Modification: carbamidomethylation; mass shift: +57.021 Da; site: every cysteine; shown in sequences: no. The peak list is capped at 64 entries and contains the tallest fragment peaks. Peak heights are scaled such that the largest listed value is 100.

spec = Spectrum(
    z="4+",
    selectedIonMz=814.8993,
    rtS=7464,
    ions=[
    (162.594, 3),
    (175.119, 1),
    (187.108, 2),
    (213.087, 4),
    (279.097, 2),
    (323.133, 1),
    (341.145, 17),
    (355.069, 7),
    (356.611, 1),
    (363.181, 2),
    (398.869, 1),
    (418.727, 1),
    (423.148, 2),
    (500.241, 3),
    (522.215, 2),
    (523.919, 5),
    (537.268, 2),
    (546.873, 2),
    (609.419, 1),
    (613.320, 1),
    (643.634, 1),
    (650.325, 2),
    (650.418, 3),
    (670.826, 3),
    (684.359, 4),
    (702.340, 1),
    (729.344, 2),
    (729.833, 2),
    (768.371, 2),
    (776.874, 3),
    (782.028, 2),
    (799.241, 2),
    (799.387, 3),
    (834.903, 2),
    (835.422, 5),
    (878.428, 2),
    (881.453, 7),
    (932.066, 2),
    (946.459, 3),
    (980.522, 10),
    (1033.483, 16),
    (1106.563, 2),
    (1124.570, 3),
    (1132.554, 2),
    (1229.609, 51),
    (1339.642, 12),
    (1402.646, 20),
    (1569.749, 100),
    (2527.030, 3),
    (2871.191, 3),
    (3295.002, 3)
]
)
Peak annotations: 175.119 y1 | 187.108 int VS | 213.087 int PD | 279.097 int YD | 341.145 int PDQ | 363.181 y3 | 423.148 int GSYD | 500.241 y4 | 523.919 y14+++ | 537.268 int PDQPV | 613.320 y5 | 670.826 y12-NH3++ | 684.359 y6 | 768.371 int PHLQYE | 776.874 y14-NH3++ | 799.387 y7 | 834.903 y15++ | 835.422 b15-H2O++ | 878.428 y16++ | 881.453 b7 | 946.459 y8 | 980.522 b8 | 1033.483 y9 | 1106.563 b10-H2O | 1124.570 b10 | 1132.554 y10 | 1229.609 y11 | 1339.642 y12-H2O | 1402.646 b12 | 1569.749 y14
Match: IPHLQYEVGSYDVSVPDQPVSFDAIHGMR
Confidence: very high
Also possible: nothing close
Modifications: none; Molecular formula: C146H218N38O45S; Explained intensity: 87%; Source protein: Microtubule-associated protein 1B-like isoform X1 (LOC113066880, A0A6P6ME03); Residues: 1024-1052; Observed mass: 3255.568 Da

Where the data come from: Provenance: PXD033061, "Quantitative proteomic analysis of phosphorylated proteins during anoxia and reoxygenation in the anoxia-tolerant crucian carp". The sample was taken from Carassius carassius. Experimental condition: material: brain; extract: phosphopeptides (TiO2 enrichment). Protease for the digest: trypsin. Instrument of acquisition: Q Exactive.